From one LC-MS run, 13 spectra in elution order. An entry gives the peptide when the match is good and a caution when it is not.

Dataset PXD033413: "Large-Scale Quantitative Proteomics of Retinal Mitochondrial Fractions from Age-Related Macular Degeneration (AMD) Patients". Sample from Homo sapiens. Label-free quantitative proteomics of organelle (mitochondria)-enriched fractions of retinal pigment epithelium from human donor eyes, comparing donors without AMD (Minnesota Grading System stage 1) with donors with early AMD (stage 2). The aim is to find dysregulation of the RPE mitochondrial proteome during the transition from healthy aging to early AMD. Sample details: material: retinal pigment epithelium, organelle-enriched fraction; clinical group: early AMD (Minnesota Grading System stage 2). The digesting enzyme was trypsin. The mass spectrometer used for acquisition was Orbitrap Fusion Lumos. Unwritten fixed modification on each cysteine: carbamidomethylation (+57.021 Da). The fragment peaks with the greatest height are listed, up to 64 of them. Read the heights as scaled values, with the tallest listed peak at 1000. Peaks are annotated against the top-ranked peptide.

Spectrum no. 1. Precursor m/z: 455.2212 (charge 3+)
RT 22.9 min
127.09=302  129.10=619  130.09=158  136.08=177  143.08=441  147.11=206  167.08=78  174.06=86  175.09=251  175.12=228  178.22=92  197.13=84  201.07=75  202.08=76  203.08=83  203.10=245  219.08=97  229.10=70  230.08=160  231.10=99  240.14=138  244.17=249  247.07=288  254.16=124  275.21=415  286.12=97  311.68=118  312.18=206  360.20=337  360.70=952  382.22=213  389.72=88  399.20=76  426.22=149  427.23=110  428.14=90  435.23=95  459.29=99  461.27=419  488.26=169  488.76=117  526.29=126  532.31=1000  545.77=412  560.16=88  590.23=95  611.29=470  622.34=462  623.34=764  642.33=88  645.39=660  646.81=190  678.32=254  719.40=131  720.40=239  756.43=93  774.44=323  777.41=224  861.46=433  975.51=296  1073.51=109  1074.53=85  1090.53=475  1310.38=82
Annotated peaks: y1 +K 147.11 | y2 +K 275.21 | y4 +GE 461.27 | y5 +A 532.31 | y6 +I 645.39 | y7 +E 774.44 | y8 +S 861.46 | y9 +N 975.51 | y9²⁺ 488.26 | y10 +D 1090.53 | y10²⁺ 545.77 | y11²⁺ +M 611.29 | y12²⁺ +A 646.81 | b2 +AA 143.08 | b6 590.23 | y1-H2O 129.10 | y1-NH3 130.09 | y7-H2O 756.43 | y10-NH3 1073.51 | int(AM-CO) 175.09 | int(NS) 202.08 | int(AM) 203.08 | int(MD-CO) 219.08 | int(DN) 230.08 | int(MD) 247.07
Rank 1: AAMDNSEIAGEKK - 99%
PTMs: none
Share of listed intensity explained: 52%
Order taken from the database: G10-E11

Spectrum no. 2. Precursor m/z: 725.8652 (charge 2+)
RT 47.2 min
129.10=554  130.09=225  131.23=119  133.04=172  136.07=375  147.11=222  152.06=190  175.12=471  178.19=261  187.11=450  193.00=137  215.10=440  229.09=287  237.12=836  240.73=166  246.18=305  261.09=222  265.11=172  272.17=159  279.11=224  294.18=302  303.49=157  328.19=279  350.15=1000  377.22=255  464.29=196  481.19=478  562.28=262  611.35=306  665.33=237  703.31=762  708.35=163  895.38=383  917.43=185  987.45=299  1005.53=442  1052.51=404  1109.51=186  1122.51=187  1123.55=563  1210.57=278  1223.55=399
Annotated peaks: y1 +R 175.12 | y6 895.38 | y8 +NL 1122.51 | y9 +T 1223.55 | imm. C(cam) 133.04
Rank 1: KVTNLFCFEHR - 90%
PTMs: only the fixed ones
Share of listed intensity explained: 12%
Order taken from the database: K1-V2, N4-L5, F6-H10

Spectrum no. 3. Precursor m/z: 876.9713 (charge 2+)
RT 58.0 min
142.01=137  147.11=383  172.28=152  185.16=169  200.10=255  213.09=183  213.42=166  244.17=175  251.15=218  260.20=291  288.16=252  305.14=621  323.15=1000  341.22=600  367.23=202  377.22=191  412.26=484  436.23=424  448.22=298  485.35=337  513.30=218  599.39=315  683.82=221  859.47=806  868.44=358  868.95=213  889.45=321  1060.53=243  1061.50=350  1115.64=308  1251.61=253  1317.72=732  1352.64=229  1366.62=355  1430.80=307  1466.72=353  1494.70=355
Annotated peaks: y1 +K 147.11 | y4 +PLK 485.35 | y5 +N 599.39 | y10 1115.64 | y12 +SD 1317.72 | y13 +L 1430.80 | b3 +GQH 323.15 | b4 +L 436.23 | b3-H2O 305.14
Rank 1: GQHLSDAFAQVNPLKK - 90%
PTMs: none
Share of listed intensity explained: 35%
Order taken from the database: G1-H3, S5-D6, A7-V11, P13-K15

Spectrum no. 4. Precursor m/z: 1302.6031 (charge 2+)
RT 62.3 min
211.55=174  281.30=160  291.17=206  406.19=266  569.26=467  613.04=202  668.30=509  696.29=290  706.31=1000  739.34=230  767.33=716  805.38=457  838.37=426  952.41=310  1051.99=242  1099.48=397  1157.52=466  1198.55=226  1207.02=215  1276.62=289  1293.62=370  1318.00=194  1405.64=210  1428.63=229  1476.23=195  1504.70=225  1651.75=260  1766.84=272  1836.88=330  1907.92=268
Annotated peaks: no assignments
Rank 1: unidentified

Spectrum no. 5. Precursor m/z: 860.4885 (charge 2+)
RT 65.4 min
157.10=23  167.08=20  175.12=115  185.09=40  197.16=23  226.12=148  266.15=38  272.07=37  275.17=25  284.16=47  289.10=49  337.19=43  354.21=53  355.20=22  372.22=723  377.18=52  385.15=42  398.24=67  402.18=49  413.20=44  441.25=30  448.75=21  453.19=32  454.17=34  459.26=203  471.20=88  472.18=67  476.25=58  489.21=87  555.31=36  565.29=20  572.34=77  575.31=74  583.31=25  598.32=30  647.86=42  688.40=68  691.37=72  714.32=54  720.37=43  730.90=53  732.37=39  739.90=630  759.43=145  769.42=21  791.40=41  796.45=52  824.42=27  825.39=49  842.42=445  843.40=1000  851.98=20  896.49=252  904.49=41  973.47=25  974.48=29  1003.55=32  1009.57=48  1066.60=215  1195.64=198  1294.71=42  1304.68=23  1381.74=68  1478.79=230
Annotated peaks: y1 +R 175.12 | y3 +SD 377.18 | y4 +V 476.25 | y5 +V 575.31 | y6 +I 688.40 | y7 +A 759.43 | y8 +H 896.49 | y8²⁺ 448.75 | y9 +L 1009.57 | y10 +G 1066.60 | y11 +E 1195.64 | y11²⁺ 598.32 | y12 +V 1294.71 | y12²⁺ 647.86 | y13 +S 1381.74 | y13²⁺ 691.37 | y14 +P 1478.79 | y14²⁺ 739.90 | y14-H2O²⁺ 730.90 | p-NH3²⁺ 851.98 | int(PSV-H2O) 266.15 | int(PSV) 284.16 | int(PSVE) 413.20 | int(PSVEGL) 583.31
Rank 1: KLPSVEGLHAIVVSDR - 99%
PTMs: none
Share of listed intensity explained: 40%
Order taken from the database: K1-L2, S14-D15

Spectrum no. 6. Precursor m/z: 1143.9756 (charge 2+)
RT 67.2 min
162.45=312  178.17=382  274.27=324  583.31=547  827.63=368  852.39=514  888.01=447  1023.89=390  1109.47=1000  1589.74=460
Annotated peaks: y7 852.39 | y9 +PC 1109.47
Rank 1: NMVLEESCSQPCPGDCYLK - 60%

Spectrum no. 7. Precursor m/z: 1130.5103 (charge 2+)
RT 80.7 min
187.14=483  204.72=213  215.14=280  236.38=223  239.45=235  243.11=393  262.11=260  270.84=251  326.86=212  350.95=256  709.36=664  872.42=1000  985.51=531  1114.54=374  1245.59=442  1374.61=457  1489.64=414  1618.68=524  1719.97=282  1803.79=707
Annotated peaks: y6 709.36 | y7 +Y 872.42 | y8 +I 985.51 | y9 +E 1114.54 | y10 +M 1245.59 | y11 +E 1374.61 | y12 +D 1489.64 | y13 +E 1618.68 | y15 +GQ 1803.79 | b2 +TI 215.14 | a2 187.14 | int(NQ) 243.11
Rank 1: TINQGQEDEMEIYGYNLSR - 99%
PTMs: none
Share of listed intensity explained: 76%
Order taken from the database: T1-I2, N3-Q4, G5-Q6, G14-R19

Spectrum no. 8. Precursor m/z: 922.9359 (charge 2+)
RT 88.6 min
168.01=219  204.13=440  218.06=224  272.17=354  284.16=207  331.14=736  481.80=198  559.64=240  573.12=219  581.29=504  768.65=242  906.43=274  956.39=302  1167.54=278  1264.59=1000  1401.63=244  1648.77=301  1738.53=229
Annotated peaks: y2 +GK 204.13 | y10 1167.54 | y11 +P 1264.59 | y12 +H 1401.63 | b2 +CG 218.06 | b3 +I 331.14 | b5 +LH 581.29
Rank 1: CGILHPGEDFLCLEGK - 45% / CGIIHPGEDFLCLEGK - 45%

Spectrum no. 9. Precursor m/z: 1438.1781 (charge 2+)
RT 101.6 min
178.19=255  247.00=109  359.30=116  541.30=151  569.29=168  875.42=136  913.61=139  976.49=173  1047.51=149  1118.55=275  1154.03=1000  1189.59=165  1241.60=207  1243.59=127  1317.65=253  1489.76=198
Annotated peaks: y8 875.42 | y9 +T 976.49 | y10 +A 1047.51 | y11 +A 1118.55 | y12 +A 1189.59 | y14 +GA 1317.65 | y16 +TA 1489.76 | y25²⁺ 1154.03 | b6 569.29 | y13-NH3 1243.59 | a6 541.30
Rank 1: VGDSPIPGAGAYADDTAGAAAATGNGDILMR - 90%
PTMs: none
Share of listed intensity explained: 77%
Order taken from the database: V1-I6, P7-D15, T16-A17, G18-A19, G24-R31

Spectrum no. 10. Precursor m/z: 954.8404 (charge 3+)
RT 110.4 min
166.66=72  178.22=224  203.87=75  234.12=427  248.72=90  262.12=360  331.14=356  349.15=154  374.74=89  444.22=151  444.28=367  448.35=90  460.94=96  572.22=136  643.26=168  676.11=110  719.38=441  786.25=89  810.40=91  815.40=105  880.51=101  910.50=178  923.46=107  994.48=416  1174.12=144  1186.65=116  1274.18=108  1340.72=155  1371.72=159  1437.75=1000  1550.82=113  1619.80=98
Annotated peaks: no assignments
Rank 1: no peptide assigned

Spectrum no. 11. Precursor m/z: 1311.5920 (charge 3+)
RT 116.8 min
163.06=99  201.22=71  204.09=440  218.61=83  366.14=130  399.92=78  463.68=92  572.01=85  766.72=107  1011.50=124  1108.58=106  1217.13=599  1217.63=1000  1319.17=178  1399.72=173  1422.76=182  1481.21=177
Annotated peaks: no assignments
Rank 1: no peptide assigned

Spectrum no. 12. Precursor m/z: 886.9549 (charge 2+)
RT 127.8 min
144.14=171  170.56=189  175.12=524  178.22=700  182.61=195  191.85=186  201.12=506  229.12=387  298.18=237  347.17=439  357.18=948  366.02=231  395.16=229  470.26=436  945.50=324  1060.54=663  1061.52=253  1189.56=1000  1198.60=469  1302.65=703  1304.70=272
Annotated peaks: no assignments
Rank 1: unidentified

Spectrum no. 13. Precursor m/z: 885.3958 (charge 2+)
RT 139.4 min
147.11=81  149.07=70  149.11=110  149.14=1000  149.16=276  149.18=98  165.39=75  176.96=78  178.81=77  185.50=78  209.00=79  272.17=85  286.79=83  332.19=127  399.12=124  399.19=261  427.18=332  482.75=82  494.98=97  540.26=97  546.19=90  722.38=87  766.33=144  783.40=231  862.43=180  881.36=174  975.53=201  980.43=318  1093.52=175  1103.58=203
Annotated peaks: no assignments
Rank 1: no confident match